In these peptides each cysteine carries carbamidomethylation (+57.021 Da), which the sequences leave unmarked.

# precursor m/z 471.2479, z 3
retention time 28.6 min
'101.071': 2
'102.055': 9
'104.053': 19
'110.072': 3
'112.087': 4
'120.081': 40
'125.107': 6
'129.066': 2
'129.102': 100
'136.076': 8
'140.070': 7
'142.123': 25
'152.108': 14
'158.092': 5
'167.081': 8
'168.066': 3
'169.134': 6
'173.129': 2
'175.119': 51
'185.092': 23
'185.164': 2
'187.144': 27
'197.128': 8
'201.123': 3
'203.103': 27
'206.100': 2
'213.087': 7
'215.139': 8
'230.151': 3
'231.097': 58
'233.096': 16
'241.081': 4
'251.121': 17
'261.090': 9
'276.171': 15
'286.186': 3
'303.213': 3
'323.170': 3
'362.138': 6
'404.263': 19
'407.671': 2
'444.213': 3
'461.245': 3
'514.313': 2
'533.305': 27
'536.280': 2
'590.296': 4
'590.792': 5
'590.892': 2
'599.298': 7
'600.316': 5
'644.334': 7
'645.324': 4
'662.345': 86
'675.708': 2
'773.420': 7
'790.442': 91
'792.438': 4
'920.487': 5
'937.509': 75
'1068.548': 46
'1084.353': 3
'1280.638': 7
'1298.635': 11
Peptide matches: {"LTEMFKEETKR": "high, 99%"}
Explained intensity: 74%
Bonds covered: 10 of 10
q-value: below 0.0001
Observed mass: 1410.722 Da
Order not shown by the fragments: none
Assigned peaks:
'101.071': 2 unassigned
'102.055': 9 Imm-E
'104.053': 19 Imm-M
'110.072': 3 unassigned
'112.087': 4 Imm-R-NH3
'120.081': 40 Imm-F
'125.107': 6 unassigned
'129.066': 2 unassigned
'129.102': 100 unassigned
'136.076': 8 unassigned
'140.070': 7 unassigned
'142.123': 25 unassigned
'152.108': 14 y2^2+
'158.092': 5 y1-NH3
'167.081': 8 unassigned
'168.066': 3 unassigned
'169.134': 6 unassigned
'173.129': 2 unassigned
'175.119': 51 y1
'185.092': 23 unassigned
'185.164': 2 unassigned
'187.144': 27 a2
'197.128': 8 b2-H2O
'201.123': 3 unassigned
'203.103': 27 internal TE-CO
'206.100': 2 unassigned
'213.087': 7 internal TE-H2O
'215.139': 8 b2
'230.151': 3 internal TK
'231.097': 58 internal TE
'233.096': 16 internal EM-CO
'241.081': 4 unassigned
'251.121': 17 unassigned
'261.090': 9 internal EM
'276.171': 15 internal FK
'286.186': 3 y2-NH3
'303.213': 3 y2
'323.170': 3 unassigned
'362.138': 6 internal TEM
'404.263': 19 y3
'407.671': 2 unassigned
'444.213': 3 unassigned
'461.245': 3 unassigned
'514.313': 2 unassigned
'533.305': 27 y4
'536.280': 2 unassigned
'590.296': 4 y9-H2O^2+
'590.792': 5 y9-NH3^2+
'590.892': 2 unassigned
'599.298': 7 y9^2+
'600.316': 5 unassigned
'644.334': 7 y5-H2O
'645.324': 4 y5-NH3
'662.345': 86 y5
'675.708': 2 unassigned
'773.420': 7 y6-NH3
'790.442': 91 y6
'792.438': 4 unassigned
'920.487': 5 y7-NH3
'937.509': 75 y7
'1068.548': 46 y8
'1084.353': 3 unassigned
'1280.638': 7 y10-H2O
'1298.635': 11 y10

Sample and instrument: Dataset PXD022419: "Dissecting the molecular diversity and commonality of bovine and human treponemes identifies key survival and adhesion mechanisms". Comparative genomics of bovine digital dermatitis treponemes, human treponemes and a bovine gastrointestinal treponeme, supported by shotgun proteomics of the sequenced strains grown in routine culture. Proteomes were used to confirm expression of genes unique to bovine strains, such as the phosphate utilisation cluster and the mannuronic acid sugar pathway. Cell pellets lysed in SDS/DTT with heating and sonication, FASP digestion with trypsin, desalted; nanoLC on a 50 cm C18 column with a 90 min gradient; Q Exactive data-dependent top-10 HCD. Conditions of this sample: material: cell pellet. Protease: trypsin. Mass spectrometer: Q Exactive.